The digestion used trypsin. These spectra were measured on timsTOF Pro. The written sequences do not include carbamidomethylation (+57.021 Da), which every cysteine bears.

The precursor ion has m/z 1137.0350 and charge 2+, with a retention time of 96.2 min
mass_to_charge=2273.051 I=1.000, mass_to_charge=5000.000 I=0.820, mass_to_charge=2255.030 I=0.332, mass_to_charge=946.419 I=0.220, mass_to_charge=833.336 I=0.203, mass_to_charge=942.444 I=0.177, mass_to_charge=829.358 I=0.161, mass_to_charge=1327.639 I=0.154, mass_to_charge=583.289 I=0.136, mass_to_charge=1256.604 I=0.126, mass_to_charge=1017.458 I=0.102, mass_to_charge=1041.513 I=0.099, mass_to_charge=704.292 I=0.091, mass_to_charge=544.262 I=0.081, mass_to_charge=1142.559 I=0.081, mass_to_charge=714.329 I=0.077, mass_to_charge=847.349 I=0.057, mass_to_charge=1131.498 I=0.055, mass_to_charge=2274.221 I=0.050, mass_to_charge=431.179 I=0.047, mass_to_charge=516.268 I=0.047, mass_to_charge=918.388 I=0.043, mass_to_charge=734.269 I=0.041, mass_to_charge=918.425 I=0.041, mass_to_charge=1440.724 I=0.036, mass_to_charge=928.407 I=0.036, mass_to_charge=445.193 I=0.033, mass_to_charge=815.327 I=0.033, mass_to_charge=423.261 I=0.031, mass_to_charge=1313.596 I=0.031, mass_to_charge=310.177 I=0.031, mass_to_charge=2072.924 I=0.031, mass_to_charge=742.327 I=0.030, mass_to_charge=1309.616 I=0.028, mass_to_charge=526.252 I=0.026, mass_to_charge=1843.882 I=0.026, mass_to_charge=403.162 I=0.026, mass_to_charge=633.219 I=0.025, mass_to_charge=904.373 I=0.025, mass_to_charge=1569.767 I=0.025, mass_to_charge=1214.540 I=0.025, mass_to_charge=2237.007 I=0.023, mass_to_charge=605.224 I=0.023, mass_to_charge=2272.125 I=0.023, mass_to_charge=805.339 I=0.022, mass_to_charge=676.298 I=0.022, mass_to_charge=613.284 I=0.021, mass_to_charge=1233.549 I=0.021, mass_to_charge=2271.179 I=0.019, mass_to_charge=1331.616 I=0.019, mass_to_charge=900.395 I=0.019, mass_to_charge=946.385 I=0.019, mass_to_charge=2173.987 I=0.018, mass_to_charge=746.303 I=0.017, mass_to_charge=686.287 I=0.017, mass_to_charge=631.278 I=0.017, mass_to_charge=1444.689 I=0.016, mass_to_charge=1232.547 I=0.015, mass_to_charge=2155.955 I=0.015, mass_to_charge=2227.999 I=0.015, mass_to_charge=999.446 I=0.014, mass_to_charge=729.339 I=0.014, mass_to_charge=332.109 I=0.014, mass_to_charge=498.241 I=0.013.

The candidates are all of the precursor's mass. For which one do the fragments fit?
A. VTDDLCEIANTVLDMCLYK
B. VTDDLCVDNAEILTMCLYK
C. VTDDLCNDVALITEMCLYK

Answer A: VTDDLCEIANTVLDMCLYK.

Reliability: 99%
Annotated peaks: y2 = 310.177; internal TDD = 332.109; internal LCE = 403.162; y3 = 423.261; b4 = 431.179; internal TDDL = 445.193; a5 = 516.268; b5-H2O = 526.252; b5 = 544.262; y4 = 583.289; a6 = 676.298; b6-H2O = 686.287; b6 = 704.292; y5 = 714.329; a7 = 805.339; b7-H2O = 815.327; y6 = 829.358; b7 = 833.336; a8 = 918.425; b8-H2O = 928.407; y7 = 942.444; b8 = 946.419; b9-H2O = 999.446; b9 = 1017.458; y8 = 1041.513; b10 = 1131.498; y9 = 1142.559; b11-H2O = 1214.540; b11 = 1232.547; b11 13C = 1233.549; y10 = 1256.604; b12-H2O = 1313.596; y11 = 1327.639; b12 = 1331.616; y12 = 1440.724; b13 = 1444.689; y13 = 1569.767; y17 = 2072.924; y18-H2O = 2155.955; y18 = 2173.987; precursor = 2273.051